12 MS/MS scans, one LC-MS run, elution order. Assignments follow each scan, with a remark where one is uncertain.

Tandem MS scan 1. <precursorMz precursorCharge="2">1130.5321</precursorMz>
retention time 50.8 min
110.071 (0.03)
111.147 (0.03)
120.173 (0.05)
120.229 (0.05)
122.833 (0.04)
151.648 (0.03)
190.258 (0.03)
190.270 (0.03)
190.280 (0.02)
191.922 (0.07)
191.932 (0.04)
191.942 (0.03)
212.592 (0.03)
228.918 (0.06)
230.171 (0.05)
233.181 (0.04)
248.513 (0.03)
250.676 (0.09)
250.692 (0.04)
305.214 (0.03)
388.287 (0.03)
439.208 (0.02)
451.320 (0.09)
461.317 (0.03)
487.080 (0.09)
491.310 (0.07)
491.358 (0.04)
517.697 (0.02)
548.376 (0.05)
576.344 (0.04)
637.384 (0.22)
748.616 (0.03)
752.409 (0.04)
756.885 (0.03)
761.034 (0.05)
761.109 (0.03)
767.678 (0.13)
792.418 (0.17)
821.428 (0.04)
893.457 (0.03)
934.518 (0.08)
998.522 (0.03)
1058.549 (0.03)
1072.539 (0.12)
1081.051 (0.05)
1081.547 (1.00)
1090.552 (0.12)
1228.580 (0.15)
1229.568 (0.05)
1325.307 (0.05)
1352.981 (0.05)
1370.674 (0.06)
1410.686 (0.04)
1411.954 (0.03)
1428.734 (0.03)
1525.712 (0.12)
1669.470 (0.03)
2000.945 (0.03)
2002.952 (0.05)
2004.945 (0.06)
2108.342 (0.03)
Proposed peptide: (tmtpro)-RDTDAYSDLS(ph)DGEK(tmtpro) [99%]
Assignments: 305.214 = intact tag, 451.320 = y1+, 461.317 = b1+, 576.344 = b2+, 637.384 = y3+, 752.409 = y4+, 792.418 = b4+, 821.428 = y5-H3PO4+, 934.518 = y6-H3PO4+, 1081.547 = prec-H3PO4++, 1228.580 = b8+, 1370.674 = y10-H3PO4+, 1410.686 = b10-H3PO4+, 1525.712 = b11-H3PO4+

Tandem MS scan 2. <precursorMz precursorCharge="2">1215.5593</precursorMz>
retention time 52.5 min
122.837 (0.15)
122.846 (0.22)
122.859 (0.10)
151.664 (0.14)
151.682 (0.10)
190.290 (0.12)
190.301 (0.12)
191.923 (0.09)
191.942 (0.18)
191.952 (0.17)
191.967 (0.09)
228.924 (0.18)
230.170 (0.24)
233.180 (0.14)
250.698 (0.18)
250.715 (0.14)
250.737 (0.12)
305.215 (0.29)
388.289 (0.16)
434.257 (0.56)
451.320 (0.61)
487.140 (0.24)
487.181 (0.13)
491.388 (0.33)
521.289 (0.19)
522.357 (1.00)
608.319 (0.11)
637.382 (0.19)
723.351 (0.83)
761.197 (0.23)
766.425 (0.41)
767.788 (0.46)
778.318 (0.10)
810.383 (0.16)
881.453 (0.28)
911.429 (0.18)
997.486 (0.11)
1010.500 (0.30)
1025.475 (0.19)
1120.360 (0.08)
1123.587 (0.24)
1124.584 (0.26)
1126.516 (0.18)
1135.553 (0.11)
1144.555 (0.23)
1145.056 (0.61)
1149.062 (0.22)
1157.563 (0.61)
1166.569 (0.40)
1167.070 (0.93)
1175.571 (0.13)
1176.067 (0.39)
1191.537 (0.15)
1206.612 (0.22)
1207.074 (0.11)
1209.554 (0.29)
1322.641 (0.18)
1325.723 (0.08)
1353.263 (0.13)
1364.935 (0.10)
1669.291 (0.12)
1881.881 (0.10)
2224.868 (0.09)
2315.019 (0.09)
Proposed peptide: (tmtpro)-ESSDSTNTT(ph)IEDEDAK(tmtpro) [98%]
Assignments: 305.215 = intact tag, 434.257 = b1+, 451.320 = y1+, 521.289 = b2+, 522.357 = y2+, 608.319 = b3+, 637.382 = y3+, 723.351 = b4+, 766.425 = y4+, 810.383 = b5+, 881.453 = y5+, 911.429 = b6+, 1010.500 = y6+, 1025.475 = b7+, 1123.587 = y7+, 1124.584 = y7+ isotope, 1126.516 = b8+, 1166.569 = prec-H3PO4++, 1167.070 = prec-H3PO4++ isotope, 1206.612 = y8-H3PO4+, 1209.554 = b9-H3PO4+, 1322.641 = b10-H3PO4+

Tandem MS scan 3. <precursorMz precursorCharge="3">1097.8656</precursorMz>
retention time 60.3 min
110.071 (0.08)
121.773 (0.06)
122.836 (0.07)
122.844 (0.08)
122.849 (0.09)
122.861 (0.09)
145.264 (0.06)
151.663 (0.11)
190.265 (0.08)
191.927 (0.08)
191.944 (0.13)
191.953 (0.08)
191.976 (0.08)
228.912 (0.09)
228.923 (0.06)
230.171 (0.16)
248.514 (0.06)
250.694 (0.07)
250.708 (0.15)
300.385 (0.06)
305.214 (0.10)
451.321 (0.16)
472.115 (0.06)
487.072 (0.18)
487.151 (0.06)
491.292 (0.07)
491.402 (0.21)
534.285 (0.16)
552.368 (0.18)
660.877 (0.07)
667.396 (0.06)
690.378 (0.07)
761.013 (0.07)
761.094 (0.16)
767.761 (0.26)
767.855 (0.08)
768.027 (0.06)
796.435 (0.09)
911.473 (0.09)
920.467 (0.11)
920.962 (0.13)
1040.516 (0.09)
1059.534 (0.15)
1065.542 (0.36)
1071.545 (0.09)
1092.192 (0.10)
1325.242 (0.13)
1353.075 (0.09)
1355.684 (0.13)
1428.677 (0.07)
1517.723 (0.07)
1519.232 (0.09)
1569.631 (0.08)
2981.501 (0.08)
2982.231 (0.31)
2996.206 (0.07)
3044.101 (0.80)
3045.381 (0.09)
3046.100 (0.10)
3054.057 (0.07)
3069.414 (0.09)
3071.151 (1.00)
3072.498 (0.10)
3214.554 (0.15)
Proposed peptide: (tmtpro)-NDGVK(tmtpro)ES(ph)SESTNTTIEDEDTK(tmtpro) [75%]; alternatively (tmtpro)-NDGVK(tmtpro)ESSES(ph)TNTTIEDEDTK(tmtpro) [5%]; alternatively (tmtpro)-NDGVK(tmtpro)ESS(ph)ESTNTTIEDEDTK(tmtpro) [5%]
Positional isomers that this scan does not fully resolve.
Assignments for the leading candidate: 305.214 = intact tag, 451.321 = y1+, 534.285 = b2+, 552.368 = y2+, 660.877 = b7-H3PO4++, 667.396 = y3+, 690.378 = b4+, 796.435 = y4+, 911.473 = y5+, 1040.516 = y6+, 1092.192 = prec-NH3+++, 1355.684 = y9+, 1428.677 = y20-NH3++

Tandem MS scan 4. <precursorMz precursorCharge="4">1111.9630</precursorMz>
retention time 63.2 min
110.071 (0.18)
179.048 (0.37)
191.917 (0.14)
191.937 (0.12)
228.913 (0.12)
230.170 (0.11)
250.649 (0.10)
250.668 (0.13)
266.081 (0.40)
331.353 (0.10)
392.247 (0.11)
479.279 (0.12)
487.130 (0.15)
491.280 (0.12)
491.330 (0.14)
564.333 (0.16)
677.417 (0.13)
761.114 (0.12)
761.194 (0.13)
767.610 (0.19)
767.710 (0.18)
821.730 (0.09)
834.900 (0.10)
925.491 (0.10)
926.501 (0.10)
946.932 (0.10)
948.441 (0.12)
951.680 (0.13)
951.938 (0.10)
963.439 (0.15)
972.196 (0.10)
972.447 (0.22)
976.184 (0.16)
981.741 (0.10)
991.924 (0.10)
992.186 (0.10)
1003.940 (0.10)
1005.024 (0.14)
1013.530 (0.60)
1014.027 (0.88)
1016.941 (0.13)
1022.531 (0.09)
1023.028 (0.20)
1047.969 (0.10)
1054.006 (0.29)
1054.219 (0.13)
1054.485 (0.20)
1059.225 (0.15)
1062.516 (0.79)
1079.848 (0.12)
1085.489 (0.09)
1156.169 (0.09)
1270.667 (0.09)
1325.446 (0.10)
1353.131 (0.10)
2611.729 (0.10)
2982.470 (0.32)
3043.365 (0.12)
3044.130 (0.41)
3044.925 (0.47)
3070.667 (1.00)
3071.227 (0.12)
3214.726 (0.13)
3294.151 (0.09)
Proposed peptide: no confident match

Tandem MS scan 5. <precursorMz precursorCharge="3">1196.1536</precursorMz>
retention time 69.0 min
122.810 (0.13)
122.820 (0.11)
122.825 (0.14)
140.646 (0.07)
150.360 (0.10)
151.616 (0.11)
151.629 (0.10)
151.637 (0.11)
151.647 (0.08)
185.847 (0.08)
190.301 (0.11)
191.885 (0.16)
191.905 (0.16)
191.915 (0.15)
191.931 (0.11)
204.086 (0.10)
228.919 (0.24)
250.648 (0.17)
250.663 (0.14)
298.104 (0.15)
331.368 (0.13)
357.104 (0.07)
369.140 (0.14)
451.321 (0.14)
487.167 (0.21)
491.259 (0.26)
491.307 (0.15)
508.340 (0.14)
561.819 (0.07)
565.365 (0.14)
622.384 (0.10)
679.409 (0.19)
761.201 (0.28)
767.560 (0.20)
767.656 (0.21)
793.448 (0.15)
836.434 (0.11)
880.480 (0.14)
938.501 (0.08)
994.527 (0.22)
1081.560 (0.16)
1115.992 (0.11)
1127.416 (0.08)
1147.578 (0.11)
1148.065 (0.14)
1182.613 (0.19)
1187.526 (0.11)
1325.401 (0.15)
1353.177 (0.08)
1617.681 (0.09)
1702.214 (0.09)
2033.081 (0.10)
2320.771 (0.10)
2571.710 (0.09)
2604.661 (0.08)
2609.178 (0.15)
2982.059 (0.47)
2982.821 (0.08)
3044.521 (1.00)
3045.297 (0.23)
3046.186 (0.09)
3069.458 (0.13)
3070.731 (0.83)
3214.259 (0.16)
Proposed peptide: (ac)-ADS(ph)ASESDTDAAGGGPAAMQSSC(cam)SATSGGSGGGGGGK(tmtpro) [40%]; alternatively (ac)-ADSASES(ph)DTDAAGGGPAAMQSSC(cam)SATSGGSGGGGGGK(tmtpro) [15%]; alternatively (ac)-ADSASESDT(ph)DAAGGGPAAMQSSC(cam)SATSGGSGGGGGGK(tmtpro) [10%]; alternatively (ac)-ADSASESDTDAAGGGPAAMQSS(ph)C(cam)SATSGGSGGGGGGK(tmtpro) [5%]
Positional isomers that this scan does not fully resolve.
Assignments for the leading candidate: 298.104 = b3-H3PO4+, 369.140 = b4-H3PO4+, 451.321 = y1+, 508.340 = y2+, 565.365 = y3+, 622.384 = y4+, 679.409 = y5+, 793.448 = y7+, 880.480 = y8+, 994.527 = y10+, 1081.560 = y11+, 1182.613 = y12+

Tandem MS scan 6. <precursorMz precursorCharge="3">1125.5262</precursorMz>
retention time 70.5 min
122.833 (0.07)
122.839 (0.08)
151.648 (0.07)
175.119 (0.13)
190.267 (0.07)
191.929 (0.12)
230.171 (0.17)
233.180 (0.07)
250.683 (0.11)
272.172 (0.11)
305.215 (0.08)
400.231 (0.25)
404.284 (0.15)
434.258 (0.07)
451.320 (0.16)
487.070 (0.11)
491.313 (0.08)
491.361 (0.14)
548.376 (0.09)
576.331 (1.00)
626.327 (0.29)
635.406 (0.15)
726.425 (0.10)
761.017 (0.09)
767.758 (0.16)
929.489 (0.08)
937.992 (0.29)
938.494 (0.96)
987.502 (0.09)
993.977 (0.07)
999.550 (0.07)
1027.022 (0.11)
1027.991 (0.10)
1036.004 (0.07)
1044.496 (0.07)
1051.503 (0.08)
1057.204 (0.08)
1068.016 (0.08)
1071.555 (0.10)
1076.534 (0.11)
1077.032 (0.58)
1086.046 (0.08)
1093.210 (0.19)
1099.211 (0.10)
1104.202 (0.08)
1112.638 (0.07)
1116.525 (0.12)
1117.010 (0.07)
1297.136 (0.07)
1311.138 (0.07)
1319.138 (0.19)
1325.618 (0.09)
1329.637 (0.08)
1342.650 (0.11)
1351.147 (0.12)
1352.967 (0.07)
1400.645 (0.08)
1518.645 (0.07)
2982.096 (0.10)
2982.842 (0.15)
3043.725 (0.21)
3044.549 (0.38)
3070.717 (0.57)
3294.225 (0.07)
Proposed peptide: (tmtpro)-VGDPPQTLPEEPM(ox)EVQGAERTS(ph)PEPQR [80%]; alternatively (tmtpro)-VGDPPQTLPEEPM(ox)EVQGAERT(ph)SPEPQR [10%]
Positional isomers that this scan does not fully resolve.
Assignments for the leading candidate: 175.119 = y1+, 305.215 = intact tag, 400.231 = y3+, 404.284 = b1+, 576.331 = b3+, 626.327 = y5+, 999.550 = b7+, 1104.202 = prec-CH4SO+++, 1112.638 = b8+, 1351.147 = y24-H3PO4++

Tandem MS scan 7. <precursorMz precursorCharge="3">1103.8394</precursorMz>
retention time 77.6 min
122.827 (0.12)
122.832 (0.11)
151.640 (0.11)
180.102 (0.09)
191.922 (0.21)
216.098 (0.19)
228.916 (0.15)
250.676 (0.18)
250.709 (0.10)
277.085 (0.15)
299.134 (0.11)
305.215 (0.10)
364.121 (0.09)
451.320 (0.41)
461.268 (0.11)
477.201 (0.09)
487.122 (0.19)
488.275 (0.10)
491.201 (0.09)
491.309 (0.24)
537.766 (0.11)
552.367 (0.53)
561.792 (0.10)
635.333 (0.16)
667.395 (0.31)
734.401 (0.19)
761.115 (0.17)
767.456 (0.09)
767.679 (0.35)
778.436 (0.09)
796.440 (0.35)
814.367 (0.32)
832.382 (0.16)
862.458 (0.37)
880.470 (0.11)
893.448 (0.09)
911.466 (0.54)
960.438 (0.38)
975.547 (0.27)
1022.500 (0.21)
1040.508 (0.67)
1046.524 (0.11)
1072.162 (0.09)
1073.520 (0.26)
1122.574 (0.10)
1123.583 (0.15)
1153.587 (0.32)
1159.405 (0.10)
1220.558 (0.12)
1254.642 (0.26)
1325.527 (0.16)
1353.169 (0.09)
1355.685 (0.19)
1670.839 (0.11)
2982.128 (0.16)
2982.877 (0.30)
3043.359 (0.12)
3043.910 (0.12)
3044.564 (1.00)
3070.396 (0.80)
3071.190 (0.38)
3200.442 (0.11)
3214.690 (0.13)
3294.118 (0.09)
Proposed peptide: (tmtpro)-SSS(ph)SVQLM(ox)ESSESTNTTIEDEDTK(tmtpro) [40%]; alternatively (tmtpro)-SS(ph)SSVQLM(ox)ESSESTNTTIEDEDTK(tmtpro) [30%]; alternatively (tmtpro)-S(ph)SSSVQLM(ox)ESSESTNTTIEDEDTK(tmtpro) [20%]; alternatively (tmtpro)-SSSS(ph)VQLM(ox)ESSESTNTTIEDEDTK(tmtpro) [5%]
Positional isomers that this scan does not fully resolve.
Assignments for the leading candidate: 216.098 = internal TN, 277.085 = internal M(ox)E, 305.215 = intact tag, 451.320 = y1+, 461.268 = b2-H2O+, 477.201 = internal LM(ox)ES, 552.367 = y2+, 635.333 = b4-H3PO4+, 667.395 = y3+, 734.401 = b5-H3PO4+, 796.440 = y4+, 814.367 = b5-H2O+, 832.382 = b5+, 862.458 = b6-H3PO4+, 893.448 = y5-H2O+, 911.466 = y5+, 960.438 = b6+, 975.547 = b7-H3PO4+, 1022.500 = y6-H2O+, 1040.508 = y6+, 1073.520 = b7+, 1122.574 = b8-H3PO4+, 1153.587 = y7+, 1220.558 = b8+, 1254.642 = y8+, 1355.685 = y9+

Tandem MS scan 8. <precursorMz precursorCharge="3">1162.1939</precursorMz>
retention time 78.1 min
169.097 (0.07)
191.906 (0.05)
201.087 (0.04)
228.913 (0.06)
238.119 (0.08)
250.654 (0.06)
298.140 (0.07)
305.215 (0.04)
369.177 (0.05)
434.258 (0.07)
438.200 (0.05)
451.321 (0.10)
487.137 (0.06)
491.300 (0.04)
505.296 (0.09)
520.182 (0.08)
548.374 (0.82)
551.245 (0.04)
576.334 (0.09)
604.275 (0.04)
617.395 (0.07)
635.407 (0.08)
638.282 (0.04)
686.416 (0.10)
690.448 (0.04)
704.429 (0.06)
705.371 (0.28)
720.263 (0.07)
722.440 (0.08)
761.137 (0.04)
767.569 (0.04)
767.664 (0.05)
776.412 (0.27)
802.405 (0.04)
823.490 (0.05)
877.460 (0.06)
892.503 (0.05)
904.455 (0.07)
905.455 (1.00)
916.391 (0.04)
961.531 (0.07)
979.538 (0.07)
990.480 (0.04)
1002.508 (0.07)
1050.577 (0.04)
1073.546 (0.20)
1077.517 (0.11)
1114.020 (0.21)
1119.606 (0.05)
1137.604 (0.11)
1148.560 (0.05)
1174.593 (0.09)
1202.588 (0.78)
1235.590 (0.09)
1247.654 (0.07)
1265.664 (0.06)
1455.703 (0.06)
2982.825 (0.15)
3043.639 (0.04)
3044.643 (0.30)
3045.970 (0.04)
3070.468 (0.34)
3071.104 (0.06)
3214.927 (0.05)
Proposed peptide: (tmtpro)-EAAEAEPAEPSS(ph)PAAEAEGASASS(ph)TSSPK(tmtpro) [60%]; alternatively (tmtpro)-EAAEAEPAEPS(ph)SPAAEAEGASASS(ph)TSSPK(tmtpro) [15%]; alternatively (tmtpro)-EAAEAEPAEPSS(ph)PAAEAEGASASSTS(ph)SPK(tmtpro) [10%]; alternatively (tmtpro)-EAAEAEPAEPSS(ph)PAAEAEGASASSTSS(ph)PK(tmtpro) [5%]
Positional isomers that this scan does not fully resolve.
Assignments for the leading candidate: 169.097 = internal PA, 201.087 = internal AE, 298.140 = internal AEP, 305.215 = intact tag, 369.177 = internal AEPA, 434.258 = b1+, 451.321 = y1+, 505.296 = b2+, 520.182 = internal PSS(ph)PA, 548.374 = y2+, 576.334 = b3+, 617.395 = y3-H2O+, 635.407 = y3+, 704.429 = y4-H2O+, 705.371 = b4+, 722.440 = y4+, 776.412 = b5+, 823.490 = y5+, 877.460 = a6+, 892.503 = y6-H3PO4+, 905.455 = b6+, 979.538 = y7-H3PO4+, 990.480 = y6+, 1002.508 = b7+, 1050.577 = y8-H3PO4+, 1073.546 = b8+, 1077.517 = y7+, 1137.604 = y9-H3PO4+, 1148.560 = y8+, 1174.593 = a9+, 1202.588 = b9+, 1235.590 = y9+, 1265.664 = y11-H3PO4+, 1455.703 = b12-H3PO4+

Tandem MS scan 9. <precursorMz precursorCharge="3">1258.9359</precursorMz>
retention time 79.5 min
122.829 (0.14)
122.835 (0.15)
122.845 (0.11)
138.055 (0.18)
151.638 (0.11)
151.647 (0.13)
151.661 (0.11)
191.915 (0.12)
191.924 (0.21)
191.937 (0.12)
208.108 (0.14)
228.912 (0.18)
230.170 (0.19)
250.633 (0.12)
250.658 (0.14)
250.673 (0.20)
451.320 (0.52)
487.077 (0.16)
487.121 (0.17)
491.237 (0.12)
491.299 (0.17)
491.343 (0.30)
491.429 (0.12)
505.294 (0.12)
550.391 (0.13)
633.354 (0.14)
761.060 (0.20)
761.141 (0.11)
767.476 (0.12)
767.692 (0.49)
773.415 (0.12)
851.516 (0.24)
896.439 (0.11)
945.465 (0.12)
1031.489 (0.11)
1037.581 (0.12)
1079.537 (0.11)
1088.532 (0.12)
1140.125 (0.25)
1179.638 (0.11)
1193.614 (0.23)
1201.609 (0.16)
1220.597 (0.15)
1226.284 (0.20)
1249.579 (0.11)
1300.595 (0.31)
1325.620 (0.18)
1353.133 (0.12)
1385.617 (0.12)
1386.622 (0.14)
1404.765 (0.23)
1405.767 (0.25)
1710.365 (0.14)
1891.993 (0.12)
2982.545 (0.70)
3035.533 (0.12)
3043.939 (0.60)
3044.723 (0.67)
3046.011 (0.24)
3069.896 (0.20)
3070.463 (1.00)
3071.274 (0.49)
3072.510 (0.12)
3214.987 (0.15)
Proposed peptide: (tmtpro)-AEGAGT(ph)EEEGT(ph)PK(tmtpro)ESEPQAAADATEVK(tmtpro) [85%]; alternatively (tmtpro)-AEGAGT(ph)EEEGTPK(tmtpro)ES(ph)EPQAAADATEVK(tmtpro) [5%]
Positional isomers that this scan does not fully resolve.
Assignments for the leading candidate: 451.320 = y1+, 505.294 = b2+, 550.391 = y2+, 633.354 = b4+, 773.415 = b6-H3PO4+, 851.516 = y5+, 1031.489 = b8-H3PO4+, 1037.581 = y7+, 1140.125 = y16++, 1226.284 = prec-H3PO4+++, 1249.579 = b18-H3PO4++, 1404.765 = y11+, 1405.767 = y11+ isotope

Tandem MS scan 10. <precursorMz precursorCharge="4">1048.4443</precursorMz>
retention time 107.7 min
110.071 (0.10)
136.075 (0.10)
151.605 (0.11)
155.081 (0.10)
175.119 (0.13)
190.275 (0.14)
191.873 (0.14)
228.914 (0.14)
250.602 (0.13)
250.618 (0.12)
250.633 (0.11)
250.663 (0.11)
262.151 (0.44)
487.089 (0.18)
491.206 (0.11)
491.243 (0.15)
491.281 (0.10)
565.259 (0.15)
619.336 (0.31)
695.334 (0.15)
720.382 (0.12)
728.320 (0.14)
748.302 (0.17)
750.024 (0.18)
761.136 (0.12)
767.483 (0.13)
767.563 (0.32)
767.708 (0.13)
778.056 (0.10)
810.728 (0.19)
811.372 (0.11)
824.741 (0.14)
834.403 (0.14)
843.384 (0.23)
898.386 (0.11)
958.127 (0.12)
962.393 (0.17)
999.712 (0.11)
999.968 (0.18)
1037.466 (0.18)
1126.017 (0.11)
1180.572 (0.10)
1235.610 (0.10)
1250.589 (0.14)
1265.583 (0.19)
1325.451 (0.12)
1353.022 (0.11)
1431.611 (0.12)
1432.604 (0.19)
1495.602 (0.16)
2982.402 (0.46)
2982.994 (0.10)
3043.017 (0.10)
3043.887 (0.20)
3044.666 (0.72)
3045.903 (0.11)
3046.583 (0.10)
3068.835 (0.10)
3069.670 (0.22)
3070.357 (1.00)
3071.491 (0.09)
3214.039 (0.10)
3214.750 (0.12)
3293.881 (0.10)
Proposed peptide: (tmtpro)-ADGATSDDLDLHDDRLS(ph)YLS(ph)APGSEYSM(ox)YSTDSR [75%]; alternatively (tmtpro)-ADGATSDDLDLHDDRLS(ph)Y(ph)LSAPGSEYSM(ox)YSTDSR [5%]; alternatively (tmtpro)-ADGATSDDLDLHDDRLSY(ph)LS(ph)APGSEYSM(ox)YSTDSR [5%]
Positional isomers that this scan does not fully resolve.
Assignments for the leading candidate: 110.071 = Imm-H, 136.075 = Imm-Y, 175.119 = y1+, 262.151 = y2+, 491.281 = b2+, 565.259 = y5+, 619.336 = b4+, 720.382 = b5+, 728.320 = y6+, 748.302 = y13++, 898.386 = y8-CH4SO+, 962.393 = y8+, 1037.466 = b8+, 1180.572 = b19-H3PO4++, 1265.583 = b10+, 1431.611 = y13-CH4SO+, 1432.604 = y13-CH4SO+ isotope, 1495.602 = y13+

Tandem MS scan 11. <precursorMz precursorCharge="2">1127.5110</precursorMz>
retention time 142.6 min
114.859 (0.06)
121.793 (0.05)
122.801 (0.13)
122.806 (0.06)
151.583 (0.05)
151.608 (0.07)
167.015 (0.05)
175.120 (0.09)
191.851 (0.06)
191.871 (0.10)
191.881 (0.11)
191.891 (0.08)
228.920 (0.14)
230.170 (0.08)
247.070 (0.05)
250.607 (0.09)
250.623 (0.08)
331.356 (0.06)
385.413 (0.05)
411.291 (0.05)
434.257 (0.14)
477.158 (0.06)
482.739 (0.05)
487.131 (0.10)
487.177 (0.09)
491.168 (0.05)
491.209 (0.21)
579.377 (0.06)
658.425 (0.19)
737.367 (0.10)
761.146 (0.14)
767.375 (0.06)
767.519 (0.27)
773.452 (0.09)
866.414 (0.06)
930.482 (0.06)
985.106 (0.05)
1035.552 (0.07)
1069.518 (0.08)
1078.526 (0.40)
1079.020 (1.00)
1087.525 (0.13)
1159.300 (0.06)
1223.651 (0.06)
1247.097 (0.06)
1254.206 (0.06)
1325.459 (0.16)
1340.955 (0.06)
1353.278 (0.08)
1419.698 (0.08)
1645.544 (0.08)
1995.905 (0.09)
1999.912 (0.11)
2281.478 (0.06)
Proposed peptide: (tmtpro)-ESSEES(ph)GEFDDLVSALR [90%]
Assignments: 175.120 = y1+, 434.257 = b1+, 658.425 = y6+, 737.367 = b4+, 773.452 = y7+, 866.414 = b5+, 1035.552 = y9+, 1078.526 = prec-H3PO4++, 1079.020 = prec-H3PO4++ isotope, 1419.698 = y13-H3PO4+

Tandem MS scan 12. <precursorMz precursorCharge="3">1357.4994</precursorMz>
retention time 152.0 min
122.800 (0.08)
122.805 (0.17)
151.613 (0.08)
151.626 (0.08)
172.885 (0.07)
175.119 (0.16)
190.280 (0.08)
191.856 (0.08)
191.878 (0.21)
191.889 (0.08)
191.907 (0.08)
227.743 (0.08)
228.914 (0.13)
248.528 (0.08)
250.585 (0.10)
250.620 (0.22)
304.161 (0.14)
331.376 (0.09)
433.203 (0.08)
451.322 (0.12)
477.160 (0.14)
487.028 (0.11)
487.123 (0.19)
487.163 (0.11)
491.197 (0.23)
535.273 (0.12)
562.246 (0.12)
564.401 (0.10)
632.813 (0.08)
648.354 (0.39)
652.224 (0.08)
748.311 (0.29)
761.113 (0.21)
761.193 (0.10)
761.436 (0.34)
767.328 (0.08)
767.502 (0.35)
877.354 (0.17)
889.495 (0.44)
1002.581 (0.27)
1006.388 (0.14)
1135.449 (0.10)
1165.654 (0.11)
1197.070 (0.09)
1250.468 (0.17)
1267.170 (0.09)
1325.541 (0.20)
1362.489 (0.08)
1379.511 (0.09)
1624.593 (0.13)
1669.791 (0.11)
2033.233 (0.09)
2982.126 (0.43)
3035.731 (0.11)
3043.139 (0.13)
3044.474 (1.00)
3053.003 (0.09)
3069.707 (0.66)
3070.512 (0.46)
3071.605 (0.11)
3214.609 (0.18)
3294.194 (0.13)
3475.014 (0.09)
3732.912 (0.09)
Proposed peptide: (tmtpro)-DDLLQLYS(ph)DS(ph)DDDDDEEDEEDEEEGEEEER [90%]; alternatively (tmtpro)-DDLLQLY(ph)S(ph)DSDDDDDEEDEEDEEEGEEEER [5%]
Positional isomers that this scan does not fully resolve.
Assignments for the leading candidate: 175.119 = y1+, 304.161 = y2+, 433.203 = y3+, 535.273 = b2+, 562.246 = y4+, 648.354 = b3+, 748.311 = y6+, 761.436 = b4+, 877.354 = y7+, 889.495 = b5+, 1002.581 = b6+, 1006.388 = y8+, 1135.449 = y9+, 1165.654 = b7+, 1250.468 = y10+, 1362.489 = y11-NH3+, 1379.511 = y11+

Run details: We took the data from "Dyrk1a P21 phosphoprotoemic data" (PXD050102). Organism of origin: Mus musculus. The study characterises knock-in mice carrying a human autism-linked Dyrk1a frameshift mutation (I48K) and tests whether early chronic lithium treatment rescues their phenotypes. Whole-brain phospho-proteomes were compared between wild-type and mutant mice, vehicle- or lithium-treated, at postnatal day 21. Only two fraction runs are deposited, so each run likely holds several conditions. Sample conditions: material: whole brain; time: postnatal day 21; extract: phosphopeptide immunoaffinity enrichment. The sample was digested using trypsin. Tandem mass spectra were obtained on Orbitrap Fusion by means of HCD fragmentation.